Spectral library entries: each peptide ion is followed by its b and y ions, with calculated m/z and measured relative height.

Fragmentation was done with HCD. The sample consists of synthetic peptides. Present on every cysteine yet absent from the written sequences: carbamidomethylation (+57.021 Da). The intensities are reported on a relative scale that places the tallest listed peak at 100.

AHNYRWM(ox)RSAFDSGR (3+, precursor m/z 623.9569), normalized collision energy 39
175.1190 35 y1
209.1033 71 b2
232.1404 4 y2
319.1725 100 y3
323.1462 15 b3
434.1994 10 y4
448.2227 6 y8++
486.2096 5 b4
581.2678 9 y5
642.3107 7 b5
652.3049 18 y6
739.3369 17 y7
774.3622 2 y12++
776.3491 3 b12++

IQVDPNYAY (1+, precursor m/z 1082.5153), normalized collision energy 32
182.0812 6 y1
242.1499 100 b2
253.1183 6 y2
341.2183 10 b3
416.1816 9 y3
456.2453 23 b4
530.2245 2 y4
553.2980 3 b5
627.2773 49 y5
667.3409 6 b6
742.3043 2 y6
830.4043 9 b7
901.4414 3 b8

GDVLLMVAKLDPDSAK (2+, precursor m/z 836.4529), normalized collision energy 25
147.1128 7 y1
218.1499 2 y2
272.1241 15 b3
305.1819 15 y3
385.2082 21 b4
498.2922 21 b5
517.2617 100 y5
587.8105 8 y11++
629.3327 18 b6
632.2886 14 y6
644.3525 10 y12++
700.8945 15 y13++
728.4011 16 b7
745.3727 21 y7
750.4287 17 y14++
799.4382 23 b8
873.4677 23 y8
944.5048 41 y9
1040.6173 14 b10
1043.5731 26 y10
1155.6442 65 b11
1174.6136 27 y11
1287.6978 12 y12
1367.7239 6 b13
1525.7931 1 b15

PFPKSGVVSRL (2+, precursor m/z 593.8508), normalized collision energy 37
132.1019 17 y1
245.1284 17 b2
375.2350 4 y3
423.2638 21 y8++
471.7902 41 y9++
474.3035 8 y4
545.3244 10 y10++
630.3933 23 y6
717.4254 100 y7
845.5203 28 y8
942.5731 100 y9
1089.6415 5 y10

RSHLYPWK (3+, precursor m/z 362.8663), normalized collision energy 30
147.1128 12 y1
191.1033 15 b3++
215.6261 3 y3++
244.1404 7 b2
247.6453 11 b4++
329.1770 10 b5++
333.1921 24 y2
377.7034 2 b6++
381.1993 100 b3
430.2449 39 y3
494.2834 43 b4
593.3082 10 y4
657.3467 29 b5

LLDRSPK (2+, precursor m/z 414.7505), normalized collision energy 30
147.1128 60 y1
227.1754 13 b2
244.1656 18 y2
341.6978 4 b6++
342.2024 5 b3
358.2085 28 y6++
487.2987 22 y4
498.3035 8 b4
585.3355 29 b5
602.3256 100 y5
715.4097 78 y6

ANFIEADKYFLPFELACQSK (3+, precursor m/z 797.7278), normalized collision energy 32
147.1128 5 y1
186.0873 45 b2
234.1448 8 y2
333.1557 40 b3
362.2034 8 y3
446.2398 7 b4
491.7368 2 y8++
522.2341 32 y4
540.2631 55 y9++
575.2824 8 b5
593.2712 42 y5
596.8052 4 y10++
646.3195 5 b6
705.3586 2 b12++
706.3552 36 y6
761.3464 7 b7
835.3978 43 y7
873.4320 2 y14++
889.4414 7 b8
908.9506 1 y15++
973.4719 5 y16++
982.4662 33 y8
1015.4901 1 b17++
1030.0139 3 y17++
1052.5048 24 b9
1079.5190 100 y9
1103.5481 2 y18++
1192.6030 8 y10
1199.5731 27 b10
1312.6572 14 b11
1339.6715 7 y11
1502.7349 3 y12

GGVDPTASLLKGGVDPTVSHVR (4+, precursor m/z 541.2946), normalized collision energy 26
175.1190 2 y1
214.1186 13 b3
329.1456 18 b4
398.2272 22 y7++
411.2463 2 y3
455.7407 6 y8++
498.2783 9 y4
520.2928 7 b11++
545.9774 2 y16+++
562.2964 4 y11++
579.6600 4 y17+++
597.3467 5 y5
612.0109 100 y18+++
626.3439 4 y12++
626.8484 3 b14++
650.3532 60 y19+++
682.8859 5 y13++
683.3760 4 y20+++
684.3619 3 b15++
698.3944 5 y6
732.8883 1 b16++
739.4279 4 y14++
782.9439 14 y15++
795.4471 11 y7
818.4625 10 y16++
868.9863 8 y17++
910.4741 4 y8
911.4833 2 b10
1024.5604 1 y20++
1039.5782 5 b11
1123.5854 2 y11

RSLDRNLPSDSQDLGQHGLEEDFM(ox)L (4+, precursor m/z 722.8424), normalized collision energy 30
132.1019 6 y1
279.1373 14 y2
426.2057 2 y3
428.2434 2 b7++
472.2514 2 b4
577.7993 16 b10++
621.3153 2 b11++
640.6488 4 b17+++
659.6559 11 b18+++
685.3445 2 b12++
697.3506 9 b19+++
702.8268 6 y12++
740.3648 15 b20+++
742.8580 23 b13++
783.3790 10 b21+++
799.4001 3 b14++
821.7214 100 b22+++
827.9108 3 b15++
870.7441 22 b23+++
891.9401 9 b16++
919.7559 5 b24+++
960.4695 4 b17++
1232.0784 1 b22++